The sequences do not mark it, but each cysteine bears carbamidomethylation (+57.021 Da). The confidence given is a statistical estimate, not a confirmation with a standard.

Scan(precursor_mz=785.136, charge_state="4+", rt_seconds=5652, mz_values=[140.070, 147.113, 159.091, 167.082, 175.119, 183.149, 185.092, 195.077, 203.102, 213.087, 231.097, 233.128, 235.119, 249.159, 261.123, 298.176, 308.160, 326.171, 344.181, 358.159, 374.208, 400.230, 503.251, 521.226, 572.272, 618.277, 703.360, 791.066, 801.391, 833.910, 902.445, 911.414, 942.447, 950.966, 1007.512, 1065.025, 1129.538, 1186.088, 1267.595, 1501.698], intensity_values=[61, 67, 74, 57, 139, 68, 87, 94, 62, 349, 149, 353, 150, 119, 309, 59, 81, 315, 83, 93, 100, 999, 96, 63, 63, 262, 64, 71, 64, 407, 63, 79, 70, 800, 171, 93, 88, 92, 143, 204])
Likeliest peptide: ETIYPYLEDIPHPEVNWIPCRDPQR (confidence 99%)
Modified residues: only the fixed ones; Molecular formula: C142H209N37O42S; Intensity explained: 82%; Bonds covered: 11 of 24; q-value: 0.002
Fragment annotation: 159.091 is imm. W, 175.119 is y1, 203.102 is a2, 213.087 is b2-H2O, 231.097 is b2, 233.128 is internal-YP-CO, 235.119 is internal-PH, 261.123 is internal-YP, 326.171 is b3-H2O, 344.181 is b3, 358.159 is internal-LED, 374.208 is internal-IYP, 400.230 is y3, 503.251 is internal-PYLE, 521.226 is internal-YLED, 618.277 is internal-PYLED, 791.066 is y19^3+, 833.910 is y13^2+, 902.445 is y14^2+, 911.414 is y7-NH3, 942.447 is y15-NH3^2+, 950.966 is y15^2+, 1007.512 is y16^2+, 1065.025 is y17^2+, 1129.538 is y18^2+, 1186.088 is y19^2+

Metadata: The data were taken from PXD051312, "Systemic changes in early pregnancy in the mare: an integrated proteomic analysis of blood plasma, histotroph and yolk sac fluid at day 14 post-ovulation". Sample organism: Equus caballus. Proteins were digested with trypsin. The fragments were produced by HCD.